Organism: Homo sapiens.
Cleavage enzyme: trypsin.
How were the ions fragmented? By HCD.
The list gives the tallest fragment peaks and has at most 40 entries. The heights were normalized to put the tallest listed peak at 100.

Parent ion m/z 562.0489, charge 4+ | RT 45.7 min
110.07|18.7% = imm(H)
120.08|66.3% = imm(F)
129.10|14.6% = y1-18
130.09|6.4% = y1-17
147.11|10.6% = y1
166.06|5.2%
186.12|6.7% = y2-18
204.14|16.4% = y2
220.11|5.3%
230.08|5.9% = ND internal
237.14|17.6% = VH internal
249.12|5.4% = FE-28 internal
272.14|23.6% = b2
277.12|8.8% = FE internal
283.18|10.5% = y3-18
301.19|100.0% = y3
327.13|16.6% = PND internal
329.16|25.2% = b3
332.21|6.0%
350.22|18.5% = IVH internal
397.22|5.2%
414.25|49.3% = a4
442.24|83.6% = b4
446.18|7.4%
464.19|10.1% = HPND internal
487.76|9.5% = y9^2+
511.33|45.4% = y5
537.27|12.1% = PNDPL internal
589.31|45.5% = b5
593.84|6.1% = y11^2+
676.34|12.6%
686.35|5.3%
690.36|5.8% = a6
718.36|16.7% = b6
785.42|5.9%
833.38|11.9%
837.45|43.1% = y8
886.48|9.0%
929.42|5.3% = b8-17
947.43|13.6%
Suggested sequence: RDGIFENNIIVHPNDPLPGK (0.99)
Modified residues: none | Elemental formula: C100H157N29O30 | Calculated mass: 2244.1651 Da | Source protein: Zinc finger and BTB domain-containing protein 39 (ZBTB39, O15060) | Protein's organism: Homo sapiens | Stretches of unproven order: R1-D2, N7-I9, I10-V11, P13-D15, P16-L17